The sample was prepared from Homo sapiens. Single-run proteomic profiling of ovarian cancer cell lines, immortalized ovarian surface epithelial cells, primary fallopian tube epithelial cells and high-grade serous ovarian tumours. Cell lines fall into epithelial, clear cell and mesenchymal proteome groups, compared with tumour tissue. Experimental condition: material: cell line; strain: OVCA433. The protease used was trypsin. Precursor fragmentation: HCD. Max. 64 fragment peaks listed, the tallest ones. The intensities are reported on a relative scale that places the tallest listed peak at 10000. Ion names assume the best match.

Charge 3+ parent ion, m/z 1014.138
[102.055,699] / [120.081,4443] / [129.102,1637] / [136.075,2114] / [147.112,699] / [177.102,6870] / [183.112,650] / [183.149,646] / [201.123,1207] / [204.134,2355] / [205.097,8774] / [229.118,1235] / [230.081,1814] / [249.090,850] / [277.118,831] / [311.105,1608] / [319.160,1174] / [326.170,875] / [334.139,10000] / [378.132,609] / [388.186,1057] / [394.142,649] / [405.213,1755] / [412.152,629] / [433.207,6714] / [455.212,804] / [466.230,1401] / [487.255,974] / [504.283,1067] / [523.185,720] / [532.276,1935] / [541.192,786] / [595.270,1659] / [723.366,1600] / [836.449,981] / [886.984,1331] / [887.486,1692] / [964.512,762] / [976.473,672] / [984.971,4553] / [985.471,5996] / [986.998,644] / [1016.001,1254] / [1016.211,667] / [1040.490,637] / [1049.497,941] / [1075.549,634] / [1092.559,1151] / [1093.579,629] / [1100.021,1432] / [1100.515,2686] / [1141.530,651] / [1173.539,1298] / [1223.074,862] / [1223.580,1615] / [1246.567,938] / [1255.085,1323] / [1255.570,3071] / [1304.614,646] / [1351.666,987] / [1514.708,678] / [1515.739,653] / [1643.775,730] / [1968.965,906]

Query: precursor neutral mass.
3039.392 Da, i.e. (m/z − 1.00728) × 3.

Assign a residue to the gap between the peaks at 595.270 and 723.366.
gap=128.096; residue=lysine (K); residue mass=128.095

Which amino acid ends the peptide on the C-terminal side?
K, lysine.

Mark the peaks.
147.11  y1 +K
204.13  y2 +G
319.16  y3 +D
466.23  y4 +F
595.27  y5 +E
723.37  y6 +K
836.45  y7 +L
964.51  y8 +Q
1092.56  y9 +Q
1351.67  y11 +C[Carbamidomethyl]V
1514.71  y12 +Y
1643.78  y13 +E
984.97  y16^2 +PID
1049.50  y17^2 +E
1100.02  y18^2 +T
1173.54  y19^2 +M[Oxidation]
1304.61  y21^2 +VY
205.10  b2 +GF
334.14  b3 +E
433.21  b4 +V
532.28  b5 +V
1223.58  b20^2
129.10  y1-H2O
1075.55  y9-NH3
1040.49  y17-H2O^2
1141.53  y19-CH4SO^2
1246.57  y20-NH3^2
177.10  a2
405.21  a4
504.28  a5
201.12  int(EV-CO)
229.12  int(EV)
249.09  int(M[Oxidation]T)
277.12  int(FE)
311.11  int(YM[Oxidation])
326.17  int(PID)
378.13  int(M[Oxidation]TE)
394.14  int(YM[Oxidation]T-H2O)
412.15  int(YM[Oxidation]T)
455.21  int(EPID)
541.19  int(YM[Oxidation]TE)
102.06  imm(E)
120.08  imm(F)
136.08  imm(Y)
985.47  y16^2 isotope
1100.52  y18^2 isotope

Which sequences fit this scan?
GFEVVYM[Oxidation]TEPIDEYC[Carbamidomethyl]VQQLKEFDGK
Estimated probability: 99%